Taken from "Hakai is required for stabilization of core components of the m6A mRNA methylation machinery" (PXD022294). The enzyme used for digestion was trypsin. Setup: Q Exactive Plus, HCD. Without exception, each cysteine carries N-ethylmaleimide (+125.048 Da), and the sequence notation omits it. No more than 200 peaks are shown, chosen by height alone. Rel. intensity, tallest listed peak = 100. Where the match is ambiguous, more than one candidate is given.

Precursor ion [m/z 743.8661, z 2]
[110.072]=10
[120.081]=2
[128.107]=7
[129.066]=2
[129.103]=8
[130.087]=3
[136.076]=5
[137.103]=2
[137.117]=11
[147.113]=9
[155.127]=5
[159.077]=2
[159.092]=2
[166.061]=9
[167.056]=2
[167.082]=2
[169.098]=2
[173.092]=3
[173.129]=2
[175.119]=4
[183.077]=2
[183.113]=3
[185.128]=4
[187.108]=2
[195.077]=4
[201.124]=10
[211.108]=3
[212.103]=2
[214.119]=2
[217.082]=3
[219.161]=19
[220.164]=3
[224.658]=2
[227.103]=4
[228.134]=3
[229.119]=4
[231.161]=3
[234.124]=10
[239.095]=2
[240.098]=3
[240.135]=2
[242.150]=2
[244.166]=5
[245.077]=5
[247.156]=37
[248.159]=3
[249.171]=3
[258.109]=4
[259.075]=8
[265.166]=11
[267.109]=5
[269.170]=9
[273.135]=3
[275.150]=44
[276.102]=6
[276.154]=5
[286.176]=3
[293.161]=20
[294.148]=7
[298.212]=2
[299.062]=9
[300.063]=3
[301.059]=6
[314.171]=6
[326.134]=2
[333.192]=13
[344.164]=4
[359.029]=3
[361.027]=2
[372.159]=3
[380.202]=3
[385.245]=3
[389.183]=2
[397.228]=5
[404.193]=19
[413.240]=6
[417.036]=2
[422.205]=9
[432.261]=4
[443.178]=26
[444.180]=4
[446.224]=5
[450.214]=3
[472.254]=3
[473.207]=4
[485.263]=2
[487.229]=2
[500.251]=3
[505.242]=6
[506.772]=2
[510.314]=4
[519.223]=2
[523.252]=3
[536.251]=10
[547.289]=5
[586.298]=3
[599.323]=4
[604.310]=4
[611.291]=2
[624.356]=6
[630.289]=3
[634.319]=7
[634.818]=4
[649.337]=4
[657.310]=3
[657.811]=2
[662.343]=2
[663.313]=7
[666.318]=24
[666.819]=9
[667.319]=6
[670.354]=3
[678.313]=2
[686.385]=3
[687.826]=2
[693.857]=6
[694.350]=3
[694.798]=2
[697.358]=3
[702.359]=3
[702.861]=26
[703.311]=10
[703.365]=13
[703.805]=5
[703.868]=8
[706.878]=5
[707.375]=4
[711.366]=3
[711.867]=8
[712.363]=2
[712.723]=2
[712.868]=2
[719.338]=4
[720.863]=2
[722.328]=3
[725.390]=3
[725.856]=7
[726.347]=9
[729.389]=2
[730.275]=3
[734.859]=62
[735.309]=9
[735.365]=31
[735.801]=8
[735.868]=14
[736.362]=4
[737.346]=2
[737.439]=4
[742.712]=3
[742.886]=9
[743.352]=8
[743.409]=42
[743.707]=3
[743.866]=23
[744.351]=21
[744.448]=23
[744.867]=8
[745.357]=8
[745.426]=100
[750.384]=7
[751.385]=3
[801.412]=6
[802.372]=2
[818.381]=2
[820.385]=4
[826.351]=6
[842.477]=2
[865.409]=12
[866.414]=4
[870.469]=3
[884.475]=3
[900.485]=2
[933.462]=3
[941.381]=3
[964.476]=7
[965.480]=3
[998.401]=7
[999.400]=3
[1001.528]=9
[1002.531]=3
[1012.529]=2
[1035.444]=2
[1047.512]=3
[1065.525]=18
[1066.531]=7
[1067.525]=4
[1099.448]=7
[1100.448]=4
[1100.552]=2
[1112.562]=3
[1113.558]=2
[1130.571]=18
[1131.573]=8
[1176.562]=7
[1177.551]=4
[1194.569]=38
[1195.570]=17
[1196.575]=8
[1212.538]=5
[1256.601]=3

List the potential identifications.
(+42.01)-IHETVDTINQM(+15.99)K (0.90)

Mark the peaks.
734.859 -> p-H2O²⁺, 275.150 -> b2-H2O, 1194.569 -> y10, 735.365 -> p-H2O²⁺ M+1, 666.318 -> y11²⁺, 743.866 -> p²⁺, 293.161 -> b2, 404.193 -> b3-H2O, 1065.525 -> b9, 1130.571 -> y10-CH4SO, 1195.570 -> y10 M+1, 735.868 -> p-H2O²⁺ M+2, 865.409 -> y7, 265.166 -> a2, 110.072 -> immonium H, 201.124 -> internal TV, 536.251 -> y4, 1001.528 -> y9-CH4SO, 666.819 -> y11²⁺ M+1, 422.205 -> b3, 147.113 -> y1, 1196.575 -> y10 M+2, 711.867 -> p-CH4SO²⁺, 1131.573 -> y10-CH4SO M+1, 129.103 -> y1-H2O, 128.107 -> a1, 634.319 -> y11-CH4SO²⁺, 750.384 -> y6, 964.476 -> y8, 1176.562 -> b10-NH3, 1066.531 -> b9 M+1, 294.148 -> y2, 276.102 -> internal QM(+15.99), 505.242 -> b4-H2O, 801.412 -> y7-CH4SO, 667.319 -> y11²⁺ M+2, 276.154 -> b2-H2O M+1, 267.109 -> internal HE, 604.310 -> b5-H2O, 1177.551 -> y10-NH3, 719.338 -> b6-H2O, 634.818 -> y11-CH4SO²⁺ M+1, 1067.525 -> b9 M+2, 820.385 -> b7-H2O, 649.337 -> y5, 866.414 -> y7 M+1, 523.252 -> b4, 1047.512 -> b9-H2O, 686.385 -> y6-CH4SO, 657.310 -> y11-H2O²⁺, 1002.531 -> y9-CH4SO M+1, 228.134 -> internal IN, 130.087 -> y1-NH3, 933.462 -> b8-H2O, 183.113 -> internal TV-H2O, 751.385 -> y6 M+1, 965.480 -> y8 M+1, 472.254 -> y4-CH4SO, 217.082 -> internal DT, 657.811 -> y11-H2O²⁺ M+1, 712.363 -> p-CH4SO²⁺ M+1, 737.346 -> b6, 173.129 -> internal TV-CO, 900.485 -> y8-CH4SO, 712.868 -> p-CH4SO²⁺ M+2, 519.223 -> y4-NH3

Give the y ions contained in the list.
y1, y2, y4, y5, y6, y7, y8, y10 and y11.

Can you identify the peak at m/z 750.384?
The signal at m/z 750.384 corresponds to y6, namely the last 6 residues (TINQMK), charge 1+.

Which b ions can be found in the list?
b2, b3, b4, b6 and b9.